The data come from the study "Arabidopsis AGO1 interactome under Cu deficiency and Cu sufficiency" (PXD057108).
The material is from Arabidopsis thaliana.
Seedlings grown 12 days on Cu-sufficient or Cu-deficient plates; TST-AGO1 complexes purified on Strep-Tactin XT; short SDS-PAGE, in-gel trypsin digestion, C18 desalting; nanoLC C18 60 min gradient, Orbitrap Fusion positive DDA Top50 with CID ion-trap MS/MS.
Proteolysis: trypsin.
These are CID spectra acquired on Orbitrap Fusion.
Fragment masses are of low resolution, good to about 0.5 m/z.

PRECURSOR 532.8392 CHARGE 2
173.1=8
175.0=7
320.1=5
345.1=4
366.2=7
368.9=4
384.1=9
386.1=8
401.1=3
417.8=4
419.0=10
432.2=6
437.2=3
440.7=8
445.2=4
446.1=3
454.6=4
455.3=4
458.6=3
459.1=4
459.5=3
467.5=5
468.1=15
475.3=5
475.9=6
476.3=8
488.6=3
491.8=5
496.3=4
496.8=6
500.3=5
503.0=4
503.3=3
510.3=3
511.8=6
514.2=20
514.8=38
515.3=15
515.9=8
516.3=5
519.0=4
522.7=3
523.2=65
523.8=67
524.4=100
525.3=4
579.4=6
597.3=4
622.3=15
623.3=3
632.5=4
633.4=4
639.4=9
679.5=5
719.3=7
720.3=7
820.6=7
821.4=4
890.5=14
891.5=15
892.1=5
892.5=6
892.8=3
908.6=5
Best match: IAIKPRPNR (0.99)
Elemental formula: C47H85N17O11; Monoisotopic mass: 1063.6614 Da; Explained intensity: 33%; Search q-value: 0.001; Stretches of unproven order: A2-I3, P7-N8
Assignments: 523.8 = parent-H2O^2, 523.2 = b(5), 622.3 = y(5)-NH3, 890.5 = b(8), 384.1 = y(6)^2, 639.4 = y(5), 386.1 = y(3), 476.3 = y(8)^2, 175.0 = y(1), 679.5 = b(6), 623.3 = y(5)-NH3 13C